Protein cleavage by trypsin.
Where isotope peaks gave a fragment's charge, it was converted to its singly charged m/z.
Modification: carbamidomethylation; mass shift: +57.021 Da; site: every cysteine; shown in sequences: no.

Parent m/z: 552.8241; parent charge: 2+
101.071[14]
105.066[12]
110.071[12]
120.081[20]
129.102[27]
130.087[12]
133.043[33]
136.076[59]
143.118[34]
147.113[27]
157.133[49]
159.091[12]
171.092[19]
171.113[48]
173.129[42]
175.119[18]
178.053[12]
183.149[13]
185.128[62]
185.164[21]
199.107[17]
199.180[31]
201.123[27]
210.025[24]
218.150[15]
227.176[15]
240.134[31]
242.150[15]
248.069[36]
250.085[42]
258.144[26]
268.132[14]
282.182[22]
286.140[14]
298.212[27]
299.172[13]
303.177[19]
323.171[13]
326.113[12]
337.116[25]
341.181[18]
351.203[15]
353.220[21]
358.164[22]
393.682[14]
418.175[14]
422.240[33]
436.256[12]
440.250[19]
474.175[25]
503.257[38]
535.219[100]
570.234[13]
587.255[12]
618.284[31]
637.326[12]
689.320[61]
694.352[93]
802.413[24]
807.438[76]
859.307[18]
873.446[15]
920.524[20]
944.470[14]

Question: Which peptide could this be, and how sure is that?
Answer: {"ALILGGQTFGK": "near certain"}

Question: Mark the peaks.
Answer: 101.071 Q immonium; 120.081 F immonium; 129.102 y_1-18; 130.087 y_1-17; 147.113 y_1; 157.133 a_2; 185.128 b_2; 298.212 b_3; 351.203 y_3; 637.326 y_6; 694.352 y_7; 807.438 y_8; 920.524 y_9

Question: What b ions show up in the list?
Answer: b2 and b3.